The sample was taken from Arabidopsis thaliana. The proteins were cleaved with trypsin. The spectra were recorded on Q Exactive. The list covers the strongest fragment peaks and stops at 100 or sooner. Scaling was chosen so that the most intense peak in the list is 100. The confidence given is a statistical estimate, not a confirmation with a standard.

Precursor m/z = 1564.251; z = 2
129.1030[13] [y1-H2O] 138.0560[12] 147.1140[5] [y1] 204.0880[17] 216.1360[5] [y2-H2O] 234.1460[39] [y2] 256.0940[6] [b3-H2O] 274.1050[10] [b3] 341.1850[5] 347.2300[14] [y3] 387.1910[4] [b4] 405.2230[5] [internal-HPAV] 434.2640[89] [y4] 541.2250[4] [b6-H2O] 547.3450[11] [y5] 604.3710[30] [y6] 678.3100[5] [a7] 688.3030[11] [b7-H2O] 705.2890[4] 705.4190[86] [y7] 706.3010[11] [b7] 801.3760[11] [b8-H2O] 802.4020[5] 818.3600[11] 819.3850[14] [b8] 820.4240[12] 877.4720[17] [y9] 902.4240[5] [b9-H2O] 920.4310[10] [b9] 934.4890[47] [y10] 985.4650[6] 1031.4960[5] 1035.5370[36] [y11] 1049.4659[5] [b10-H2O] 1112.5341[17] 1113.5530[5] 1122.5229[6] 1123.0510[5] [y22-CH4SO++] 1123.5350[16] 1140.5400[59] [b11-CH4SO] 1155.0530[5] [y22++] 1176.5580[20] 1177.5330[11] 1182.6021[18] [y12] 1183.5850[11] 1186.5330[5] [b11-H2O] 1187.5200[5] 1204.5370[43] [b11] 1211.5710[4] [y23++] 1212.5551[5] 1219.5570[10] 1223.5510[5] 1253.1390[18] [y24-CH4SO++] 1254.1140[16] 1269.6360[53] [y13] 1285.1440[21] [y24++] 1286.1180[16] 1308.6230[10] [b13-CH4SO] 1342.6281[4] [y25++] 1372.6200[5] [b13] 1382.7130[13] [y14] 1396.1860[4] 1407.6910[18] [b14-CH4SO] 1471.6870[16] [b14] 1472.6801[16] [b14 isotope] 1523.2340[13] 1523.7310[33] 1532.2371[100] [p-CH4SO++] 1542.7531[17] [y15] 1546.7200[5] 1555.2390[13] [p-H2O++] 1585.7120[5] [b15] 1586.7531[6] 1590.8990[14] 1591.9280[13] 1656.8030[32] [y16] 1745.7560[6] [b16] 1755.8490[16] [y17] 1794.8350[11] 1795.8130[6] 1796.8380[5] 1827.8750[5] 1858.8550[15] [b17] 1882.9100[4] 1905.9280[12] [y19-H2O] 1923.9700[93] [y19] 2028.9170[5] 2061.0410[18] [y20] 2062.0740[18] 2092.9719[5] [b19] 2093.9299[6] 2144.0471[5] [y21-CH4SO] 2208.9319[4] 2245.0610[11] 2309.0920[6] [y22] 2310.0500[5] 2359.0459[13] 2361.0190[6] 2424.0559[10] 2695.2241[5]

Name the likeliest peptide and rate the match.
GSEIGDFLTM(ox)HPAVNC(cam)ISFTGGDTGISISK - high